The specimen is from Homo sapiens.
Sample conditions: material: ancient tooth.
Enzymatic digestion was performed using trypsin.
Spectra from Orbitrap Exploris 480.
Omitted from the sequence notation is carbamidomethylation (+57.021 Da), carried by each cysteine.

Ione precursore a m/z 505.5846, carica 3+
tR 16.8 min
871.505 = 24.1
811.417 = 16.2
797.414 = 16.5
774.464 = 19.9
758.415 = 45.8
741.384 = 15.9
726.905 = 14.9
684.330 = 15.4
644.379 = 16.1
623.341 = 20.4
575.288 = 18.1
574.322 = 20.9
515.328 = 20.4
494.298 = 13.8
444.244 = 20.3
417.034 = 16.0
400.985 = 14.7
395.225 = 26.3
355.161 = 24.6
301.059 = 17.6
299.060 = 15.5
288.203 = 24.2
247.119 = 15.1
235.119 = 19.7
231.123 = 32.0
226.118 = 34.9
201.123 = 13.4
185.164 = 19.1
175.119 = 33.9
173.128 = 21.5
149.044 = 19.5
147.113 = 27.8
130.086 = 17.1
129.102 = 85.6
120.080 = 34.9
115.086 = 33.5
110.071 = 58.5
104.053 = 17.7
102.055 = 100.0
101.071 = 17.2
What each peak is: 147.113 = y1 +K, 395.225 = y3 +FT, 494.298 = y4 +V, 623.341 = y5 +E, 811.417 = y7 +ST, 444.244 = b4, 575.288 = b5 +M, 129.102 = y1-H2O, 130.086 = y1-NH3, 102.055 = E immonium, 104.053 = M immonium, 120.080 = F immonium
Ranking:
- KTVDMESTEVFTK	high
Precursor mass error: -0.9 ppm